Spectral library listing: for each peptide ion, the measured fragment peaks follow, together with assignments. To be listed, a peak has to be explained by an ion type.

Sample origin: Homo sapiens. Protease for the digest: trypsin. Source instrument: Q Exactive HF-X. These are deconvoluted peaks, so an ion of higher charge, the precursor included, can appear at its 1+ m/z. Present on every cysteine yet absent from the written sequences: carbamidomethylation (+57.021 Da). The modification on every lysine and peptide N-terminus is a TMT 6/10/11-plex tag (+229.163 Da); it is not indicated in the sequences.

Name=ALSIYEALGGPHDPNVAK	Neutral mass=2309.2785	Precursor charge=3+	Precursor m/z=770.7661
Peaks
[102.06,0.14] (E immonium);
[110.07,0.33] (H immonium);
[136.08,0.29] (Y immonium);
[155.08,0.05] (internal GP);
[207.12,0.15] (internal PH-CO);
[212.10,0.10] (internal PN);
[213.09,0.05] (internal DP);
[230.17,1.00] (tag ion);
[235.12,0.19] (internal PH);
[253.09,0.14] (internal HD);
[273.21,0.09] (a1);
[292.14,0.05] (internal GPH);
[293.11,0.09] (internal YE);
[301.21,0.23] (b1);
[350.15,0.14] (internal PHD);
[376.28,0.44] (y1);
[386.30,0.05] (a2);
[407.17,0.09] (internal GPHD);
[414.29,0.20] (b2);
[447.31,0.35] (y2);
[464.19,0.14] (internal HDPN);
[473.33,0.10] (a3);
[501.32,0.24] (b3);
[546.38,0.11] (y3);
[596.40,0.06] (b4-H2O);
[614.41,0.30] (b4);
[660.43,0.07] (y4);
[757.48,0.91] (y5);
[777.47,0.25] (b5);
[872.51,0.13] (y6);
[878.52,0.04] (a6);
[906.52,0.44] (b6);
[977.55,0.35] (b7);
[1009.57,0.07] (y7);
[1090.64,0.12] (b8);
[1106.62,0.05] (y8);
[1147.66,0.10] (b9);
[1204.68,0.14] (b10);
[1220.66,0.06] (y10);
[1410.80,0.08] (a12);
[1438.79,0.08] (b12);
[1553.82,0.16] (b13)
END
Conf.: 99%

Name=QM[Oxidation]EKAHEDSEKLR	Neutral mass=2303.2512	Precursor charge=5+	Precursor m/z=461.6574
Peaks
[102.06,0.16] (E immonium);
[110.07,0.70] (H immonium);
[112.09,0.04] (R-NH3 immonium);
[158.09,0.08] (y1-NH3);
[175.12,0.29] (y1);
[230.17,1.00] (tag ion);
[288.20,0.04] (y2);
[323.24,0.07] (y3^2+);
[330.23,0.05] (a1);
[358.23,0.15] (b1);
[448.86,0.12] (precursor-CH4SO^5+);
[861.54,0.36] (y5);
[927.57,0.26] (b4-CH4SO);
[976.57,0.29] (y6);
[998.61,0.42] (b5-CH4SO);
[1034.61,0.08] (a5);
[1062.60,0.10] (b5);
[1087.60,0.07] (y7-H2O);
[1105.61,0.64] (y7);
[1135.66,0.06] (b6-CH4SO);
[1242.67,0.39] (y8);
[1313.70,0.06] (y9)
END
Conf.: 99%

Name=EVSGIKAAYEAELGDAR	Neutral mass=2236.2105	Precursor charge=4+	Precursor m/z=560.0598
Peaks
[102.06,0.27] (E immonium);
[136.08,0.64] (Y immonium);
[158.09,0.09] (y1-NH3);
[173.09,0.06] (internal EA-CO);
[175.12,0.28] (y1);
[201.09,0.09] (internal EA);
[229.13,0.06] (y2-NH3);
[230.17,1.00] (tag ion);
[246.16,0.83] (y2);
[293.11,0.09] (internal YE);
[359.21,0.10] (b1);
[401.18,0.13] (y4-NH3);
[418.21,0.30] (y4);
[430.29,0.15] (a2);
[458.28,0.08] (b2);
[514.26,0.13] (y5-NH3);
[531.29,0.23] (y5);
[545.32,0.05] (b3);
[602.34,0.21] (b4);
[660.33,0.13] (y6);
[731.37,0.13] (y7);
[1044.68,0.09] (a6);
[1072.68,0.73] (b6);
[1143.72,0.55] (b7);
[1186.76,0.22] (a8);
[1214.75,0.88] (b8);
[1349.82,0.15] (a9);
[1377.82,0.27] (b9);
[1478.87,0.11] (a10);
[1506.86,0.38] (b10);
[1577.90,0.12] (b11);
[1706.94,0.07] (b12)
END
Conf.: 99%

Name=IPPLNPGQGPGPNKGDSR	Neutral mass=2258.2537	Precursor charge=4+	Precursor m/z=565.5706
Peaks
[101.07,0.07] (Q immonium);
[175.12,0.12] (y1);
[230.17,0.98] (tag ion);
[262.15,0.66] (y2);
[283.14,0.11] (internal PGQ);
[315.26,0.18] (a1);
[325.19,0.06] (internal PLN);
[343.26,1.00] (b1);
[422.24,0.21] (internal PPLN);
[440.31,0.08] (b2);
[530.29,0.07] (y8^2+);
[537.36,0.07] (b3);
[622.45,0.05] (a4);
[650.45,0.16] (b4);
[764.49,0.16] (b5);
[901.54,0.13] (b7-NH3);
[1002.55,0.09] (y7);
[1156.63,0.23] (y9);
[1213.65,0.31] (y10);
[1324.69,0.10] (y11-NH3);
[1341.71,0.07] (y11);
[1398.73,0.19] (y12);
[1495.79,0.26] (y13)
END
Conf.: 99%

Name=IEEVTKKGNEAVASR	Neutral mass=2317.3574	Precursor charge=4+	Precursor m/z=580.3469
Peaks
[102.06,0.06] (E immonium);
[112.09,0.10] (R-NH3 immonium);
[158.09,0.16] (y1-NH3);
[175.12,0.52] (y1);
[230.17,1.00] (tag ion);
[245.13,0.09] (y2-NH3);
[315.26,0.11] (a1);
[333.19,0.07] (y3);
[343.26,0.14] (b1);
[432.26,0.06] (y4);
[472.30,0.11] (b2);
[503.30,0.21] (y5);
[601.34,0.16] (b3);
[803.40,0.13] (y8);
[1515.98,0.10] (b7);
[1687.05,0.09] (b9);
[1718.04,0.18] (y12);
[1788.09,0.21] (a10);
[1816.08,0.44] (b10);
[1829.06,0.07] (y13-H2O);
[1847.08,0.10] (y13);
[1887.12,0.61] (b11);
[1958.20,0.11] (a12);
[1976.13,0.30] (y14);
[1986.19,0.31] (b12);
[2057.23,0.25] (b13)
END
Conf.: 99%